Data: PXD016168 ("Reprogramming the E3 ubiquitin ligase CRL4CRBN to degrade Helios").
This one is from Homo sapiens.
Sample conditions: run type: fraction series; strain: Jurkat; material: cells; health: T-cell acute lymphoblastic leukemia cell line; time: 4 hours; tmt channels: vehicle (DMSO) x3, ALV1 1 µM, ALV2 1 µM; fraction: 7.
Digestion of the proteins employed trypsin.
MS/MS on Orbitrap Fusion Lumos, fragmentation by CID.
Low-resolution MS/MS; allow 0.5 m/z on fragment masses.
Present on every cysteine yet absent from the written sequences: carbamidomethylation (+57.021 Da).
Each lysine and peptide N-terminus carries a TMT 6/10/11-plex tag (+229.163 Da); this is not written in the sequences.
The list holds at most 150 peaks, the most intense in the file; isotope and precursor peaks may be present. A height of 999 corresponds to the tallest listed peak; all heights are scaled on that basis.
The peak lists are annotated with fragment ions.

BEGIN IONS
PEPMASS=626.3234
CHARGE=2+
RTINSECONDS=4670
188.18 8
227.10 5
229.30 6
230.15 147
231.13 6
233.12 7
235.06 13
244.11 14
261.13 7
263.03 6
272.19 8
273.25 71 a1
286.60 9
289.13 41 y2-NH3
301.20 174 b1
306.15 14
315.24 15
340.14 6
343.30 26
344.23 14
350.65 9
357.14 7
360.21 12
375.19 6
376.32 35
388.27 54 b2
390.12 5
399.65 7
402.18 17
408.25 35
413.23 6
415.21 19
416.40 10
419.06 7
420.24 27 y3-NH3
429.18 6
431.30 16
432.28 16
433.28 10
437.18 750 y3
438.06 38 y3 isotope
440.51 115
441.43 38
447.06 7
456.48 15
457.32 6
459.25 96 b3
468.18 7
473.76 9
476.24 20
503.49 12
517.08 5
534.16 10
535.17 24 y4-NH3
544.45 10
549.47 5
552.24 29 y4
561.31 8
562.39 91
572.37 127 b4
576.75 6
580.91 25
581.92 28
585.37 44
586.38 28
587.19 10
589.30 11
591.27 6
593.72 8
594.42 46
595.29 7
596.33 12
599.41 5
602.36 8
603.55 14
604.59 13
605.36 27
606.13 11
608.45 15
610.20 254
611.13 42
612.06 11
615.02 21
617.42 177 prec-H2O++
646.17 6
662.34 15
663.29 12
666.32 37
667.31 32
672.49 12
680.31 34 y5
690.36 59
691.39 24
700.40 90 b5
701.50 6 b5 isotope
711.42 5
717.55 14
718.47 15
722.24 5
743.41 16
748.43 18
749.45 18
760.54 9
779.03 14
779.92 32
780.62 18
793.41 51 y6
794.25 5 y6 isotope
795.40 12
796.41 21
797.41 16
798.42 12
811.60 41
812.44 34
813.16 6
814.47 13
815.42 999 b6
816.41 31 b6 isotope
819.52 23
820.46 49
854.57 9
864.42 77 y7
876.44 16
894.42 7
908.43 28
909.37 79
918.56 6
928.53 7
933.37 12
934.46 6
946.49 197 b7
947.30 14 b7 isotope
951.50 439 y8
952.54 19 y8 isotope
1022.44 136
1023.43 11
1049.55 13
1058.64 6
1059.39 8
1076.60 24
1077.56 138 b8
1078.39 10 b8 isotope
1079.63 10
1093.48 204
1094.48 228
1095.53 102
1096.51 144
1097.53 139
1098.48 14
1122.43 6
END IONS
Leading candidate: ASALQDMMR
Assignment confidence: 99%
Mods: only the fixed ones; Molecular formula: C48[13C]4H91N14[15N]O16S2; Precursor error: +0.7 ppm; Share of listed intensity explained: 53%; Source protein: Exportin-T (XPOT, O43592); Species: Homo sapiens